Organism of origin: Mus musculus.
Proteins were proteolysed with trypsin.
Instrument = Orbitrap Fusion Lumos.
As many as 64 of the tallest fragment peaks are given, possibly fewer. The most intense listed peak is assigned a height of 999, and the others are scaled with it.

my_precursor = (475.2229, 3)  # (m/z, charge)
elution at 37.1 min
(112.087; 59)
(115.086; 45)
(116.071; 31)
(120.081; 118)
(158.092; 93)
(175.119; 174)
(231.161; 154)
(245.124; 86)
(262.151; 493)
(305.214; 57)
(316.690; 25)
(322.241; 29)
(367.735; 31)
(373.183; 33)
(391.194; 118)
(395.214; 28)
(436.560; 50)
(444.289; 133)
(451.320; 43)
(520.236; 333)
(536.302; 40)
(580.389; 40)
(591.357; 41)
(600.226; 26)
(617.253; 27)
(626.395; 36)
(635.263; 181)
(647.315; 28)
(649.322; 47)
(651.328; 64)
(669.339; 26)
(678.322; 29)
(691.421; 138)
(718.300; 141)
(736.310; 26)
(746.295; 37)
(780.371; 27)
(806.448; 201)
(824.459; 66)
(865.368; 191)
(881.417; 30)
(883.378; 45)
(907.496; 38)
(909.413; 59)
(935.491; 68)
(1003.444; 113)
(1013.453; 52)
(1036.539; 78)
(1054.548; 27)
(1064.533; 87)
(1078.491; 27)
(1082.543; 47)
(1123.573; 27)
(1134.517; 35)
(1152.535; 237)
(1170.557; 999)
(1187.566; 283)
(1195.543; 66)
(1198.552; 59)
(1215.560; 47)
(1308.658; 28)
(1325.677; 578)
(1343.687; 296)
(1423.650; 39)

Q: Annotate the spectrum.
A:
112.087,immonium R-NH3
120.081,immonium F
158.092,y1-NH3
175.119,y1
231.161,b1²⁺
245.124,y2-NH3
262.151,y2
305.214,cleaved tag
373.183,y3-H2O
391.194,y3
520.236,y4
580.389,a2
591.357,b2-NH3
617.253,y5-H2O
635.263,y5
691.421,b3-H3PO4
718.300,y6-H3PO4
806.448,b4-H3PO4
865.368,y7-H3PO4
935.491,b5-H3PO4
1064.533,b6-H3PO4
1423.650,p

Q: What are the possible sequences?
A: [TMTpro]-RFT[Phospho]DEESR (0.99)